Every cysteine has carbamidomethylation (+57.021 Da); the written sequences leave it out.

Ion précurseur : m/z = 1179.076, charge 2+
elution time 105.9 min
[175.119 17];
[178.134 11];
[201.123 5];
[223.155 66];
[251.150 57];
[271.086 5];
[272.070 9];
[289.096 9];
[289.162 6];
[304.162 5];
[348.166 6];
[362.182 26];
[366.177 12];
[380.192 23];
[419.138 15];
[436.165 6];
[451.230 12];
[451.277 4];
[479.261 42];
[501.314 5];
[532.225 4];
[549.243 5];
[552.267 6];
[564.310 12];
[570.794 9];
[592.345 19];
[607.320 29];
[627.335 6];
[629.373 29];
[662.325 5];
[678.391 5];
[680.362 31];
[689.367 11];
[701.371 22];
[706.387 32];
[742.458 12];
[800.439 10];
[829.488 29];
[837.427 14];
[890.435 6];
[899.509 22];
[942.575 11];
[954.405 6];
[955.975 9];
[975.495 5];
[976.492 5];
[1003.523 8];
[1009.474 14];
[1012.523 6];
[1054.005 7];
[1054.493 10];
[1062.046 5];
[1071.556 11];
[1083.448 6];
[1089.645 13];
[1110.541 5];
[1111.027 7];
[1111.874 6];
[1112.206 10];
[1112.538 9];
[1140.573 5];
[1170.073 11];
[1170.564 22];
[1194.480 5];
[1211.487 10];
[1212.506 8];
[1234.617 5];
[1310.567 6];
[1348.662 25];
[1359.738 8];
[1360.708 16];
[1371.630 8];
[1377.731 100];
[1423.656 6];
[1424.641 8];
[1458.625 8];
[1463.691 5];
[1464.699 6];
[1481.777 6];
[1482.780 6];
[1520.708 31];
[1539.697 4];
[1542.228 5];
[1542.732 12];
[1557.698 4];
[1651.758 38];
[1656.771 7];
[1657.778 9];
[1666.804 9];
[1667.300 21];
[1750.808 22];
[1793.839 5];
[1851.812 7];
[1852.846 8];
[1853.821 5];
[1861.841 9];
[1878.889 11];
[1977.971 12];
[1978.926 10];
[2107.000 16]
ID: HIEVQVMGDNYGDVVHLFER, probability 99%
Chemical formula: C104H157N29O32S | Backbone bonds with an ion: 18 of 19
What each peak is: 175.119 -> y1 | 223.155 -> a2 | 251.150 -> b2 | 304.162 -> y2 | 362.182 -> b3-H2O | 380.192 -> b3 | 451.230 -> y3 | 479.261 -> b4 | 564.310 -> y4 | 607.320 -> b5 | 678.391 -> a6 | 689.367 -> b6-NH3 | 701.371 -> y5 | 706.387 -> b6 | 800.439 -> y6 | 837.427 -> b7 | 899.509 -> y7 | 1009.474 -> b9 | 1054.005 -> y18²⁺ | 1071.556 -> y9 | 1110.541 -> y19²⁺ | 1170.073 -> precursor-H2O²⁺ | 1170.564 -> precursor-NH3²⁺ | 1234.617 -> y10 | 1348.662 -> y11 | 1458.625 -> b13 | 1463.691 -> y12 | 1464.699 -> y12 iso1 | 1520.708 -> y13 | 1539.697 -> b14-H2O | 1557.698 -> b14 | 1651.758 -> y14 | 1656.771 -> b15 | 1657.778 -> b15 iso1 | 1750.808 -> y15 | 1793.839 -> b16 | 1861.841 -> y16-NH3 | 1878.889 -> y16 | 2107.000 -> y18

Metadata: Sample source (organism): Nematostella vectensis. Digest: trypsin. The fragmentation method was HCD, and the measurements were made on Q Exactive.